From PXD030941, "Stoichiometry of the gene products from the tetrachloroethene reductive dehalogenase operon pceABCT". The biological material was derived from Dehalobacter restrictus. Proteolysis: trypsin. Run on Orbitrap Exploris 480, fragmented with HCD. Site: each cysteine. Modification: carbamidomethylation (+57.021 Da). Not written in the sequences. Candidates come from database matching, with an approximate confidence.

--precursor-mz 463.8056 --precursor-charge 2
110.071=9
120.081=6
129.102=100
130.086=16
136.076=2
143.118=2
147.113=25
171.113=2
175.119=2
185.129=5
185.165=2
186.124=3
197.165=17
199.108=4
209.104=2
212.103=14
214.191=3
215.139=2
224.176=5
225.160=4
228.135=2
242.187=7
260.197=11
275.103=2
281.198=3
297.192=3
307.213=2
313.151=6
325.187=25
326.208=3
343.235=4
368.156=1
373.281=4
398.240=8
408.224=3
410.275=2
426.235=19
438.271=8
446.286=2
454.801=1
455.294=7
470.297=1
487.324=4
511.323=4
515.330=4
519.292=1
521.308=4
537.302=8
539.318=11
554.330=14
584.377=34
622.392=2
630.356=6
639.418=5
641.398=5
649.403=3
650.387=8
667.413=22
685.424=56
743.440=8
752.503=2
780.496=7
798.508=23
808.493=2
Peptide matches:
  KITPNIIK (0.99)
Modified residues: none; Chemical formula: C43H79N11O11; Calculated mass: 925.5961 Da; Error: +0.6 ppm; Cleavages seen: 7 of 7; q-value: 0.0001; Protein: Peptide deformylase (def, A0A857DIF8); Residues: 23-30; Taxon: Dehalobacter restrictus; Order not shown by the fragments: none
Explained peaks:
  129.102 y(1)-H2O
  685.424 y(6)
  584.377 y(5)
  325.187 internal PNI
  147.113 y(1)
  798.508 y(7)
  667.413 b(6)
  426.235 internal ITPN
  130.086 y(1)-NH3
  554.330 b(5)
  212.103 internal PN
  260.197 y(2)
  537.302 b(5)-NH3
  438.271 internal PNII
  650.387 b(6)-NH3
  455.294 p-NH3^2
  242.187 b(2)
  780.496 b(7)
  313.151 internal TPN
  224.176 b(2)-H2O
  639.418 a(6)
  343.235 b(3)
  373.281 y(3)
  225.160 b(2)-NH3
  487.324 y(4)
  199.108 internal TP
  649.403 b(6)-H2O
  214.191 a(2)
  326.208 b(3)-NH3
  215.139 internal IT
  228.135 internal NI
  171.113 internal TP-CO
  752.503 a(7)
  454.801 p-H2O^2
  470.297 y(4)-NH3